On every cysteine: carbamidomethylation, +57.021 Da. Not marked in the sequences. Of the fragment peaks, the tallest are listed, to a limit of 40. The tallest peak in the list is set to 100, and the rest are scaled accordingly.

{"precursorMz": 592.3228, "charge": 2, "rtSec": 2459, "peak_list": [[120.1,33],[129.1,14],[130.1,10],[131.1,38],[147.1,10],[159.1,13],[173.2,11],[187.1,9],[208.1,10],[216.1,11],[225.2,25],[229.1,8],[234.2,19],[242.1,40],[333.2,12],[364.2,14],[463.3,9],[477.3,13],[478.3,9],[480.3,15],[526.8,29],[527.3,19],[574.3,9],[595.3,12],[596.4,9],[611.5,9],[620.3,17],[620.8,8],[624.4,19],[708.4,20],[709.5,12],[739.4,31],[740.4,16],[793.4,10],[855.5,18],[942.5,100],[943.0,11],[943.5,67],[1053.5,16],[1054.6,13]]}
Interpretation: LQSFLDFVSK
Probability correct: 99%
Runners-up: none
Modifications: none
Matched intensity: 48%
Cleavages seen: 8 of 9
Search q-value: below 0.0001
Protein: Roadblock/LAMTOR2 domain-containing protein (Nmar_0996, A9A3G0)
Position in protein: 54-63
Protein's organism: Nitrosopumilus maritimus
Order not shown by the fragments: L1-Q2
Interpreted peaks:
mz,ion
120.1,Imm-F
129.1,y1-H2O
147.1,y1
216.1,y2-H2O
225.2,b2-NH3
234.2,y2
242.1,b2
333.2,y3
463.3,y4-NH3
480.3,y4
595.3,y5
708.4,y6
855.5,y7
942.5,y8
1053.5,y9-NH3
1054.6,y9-NH3 13C

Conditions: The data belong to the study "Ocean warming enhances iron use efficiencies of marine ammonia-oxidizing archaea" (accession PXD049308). The biological material was derived from Nitrosopumilus maritimus SCM1. Sample conditions: strain: SCM1; material: whole cells; medium: trace metal clean medium with 1 mM ammonia. Enzyme: trypsin. Spectrometer: Orbitrap Fusion. Fragment m/z values are accurate only to about 0.5.